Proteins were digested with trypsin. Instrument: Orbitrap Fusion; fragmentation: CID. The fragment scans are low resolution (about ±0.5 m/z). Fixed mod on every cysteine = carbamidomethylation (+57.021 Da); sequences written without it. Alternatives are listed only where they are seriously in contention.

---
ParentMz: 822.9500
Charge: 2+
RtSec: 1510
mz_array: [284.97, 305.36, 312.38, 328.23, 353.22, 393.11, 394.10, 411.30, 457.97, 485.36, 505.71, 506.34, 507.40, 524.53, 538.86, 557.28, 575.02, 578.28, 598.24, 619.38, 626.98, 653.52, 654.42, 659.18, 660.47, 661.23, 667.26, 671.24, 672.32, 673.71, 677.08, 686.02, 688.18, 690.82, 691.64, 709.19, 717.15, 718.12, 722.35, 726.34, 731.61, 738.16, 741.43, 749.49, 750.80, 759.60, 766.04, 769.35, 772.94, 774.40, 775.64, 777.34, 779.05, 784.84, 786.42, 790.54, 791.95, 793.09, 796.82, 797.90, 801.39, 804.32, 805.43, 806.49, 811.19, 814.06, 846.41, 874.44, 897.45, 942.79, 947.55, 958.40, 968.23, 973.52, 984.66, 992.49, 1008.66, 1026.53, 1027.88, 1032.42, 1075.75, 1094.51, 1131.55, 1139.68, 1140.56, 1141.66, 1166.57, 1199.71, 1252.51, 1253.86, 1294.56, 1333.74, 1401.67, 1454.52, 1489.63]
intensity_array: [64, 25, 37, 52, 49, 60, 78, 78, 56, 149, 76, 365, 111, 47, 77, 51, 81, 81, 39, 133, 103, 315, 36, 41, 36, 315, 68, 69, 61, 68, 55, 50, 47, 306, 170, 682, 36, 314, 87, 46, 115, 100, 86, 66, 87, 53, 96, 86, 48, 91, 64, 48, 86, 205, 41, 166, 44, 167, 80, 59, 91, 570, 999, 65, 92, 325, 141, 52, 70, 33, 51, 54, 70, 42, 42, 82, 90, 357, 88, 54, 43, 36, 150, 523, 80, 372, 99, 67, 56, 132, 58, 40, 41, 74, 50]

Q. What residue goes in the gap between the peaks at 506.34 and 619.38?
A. Measured gap 113.04 versus residue mass 113.08: a match to leucine or isoleucine (L/I).

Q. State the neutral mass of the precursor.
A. The expression (m/z − 1.00728) × 2 evaluates to 1643.885 Da.

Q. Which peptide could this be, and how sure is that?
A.
1) YTKLIEEDGGKVHR - 0.99

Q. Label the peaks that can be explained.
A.
ion	m/z
y3	411.30
b4	506.34
b4 isotope	507.40
b5	619.38
y11++	626.98
y6	653.52
y6 isotope	654.42
y12++	690.82
y13++	741.43
precursor-H2O++	814.06
y8	897.45
b8	992.49
y9	1026.53
y10	1139.68
y10 isotope	1140.56
b12	1333.74

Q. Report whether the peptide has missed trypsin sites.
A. Missed sites: 2, after K3 and K11.

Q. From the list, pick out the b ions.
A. b4, b5, b8 and b12.

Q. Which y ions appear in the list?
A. y3, y6, y8, y9, y10, y11, y12 and y13.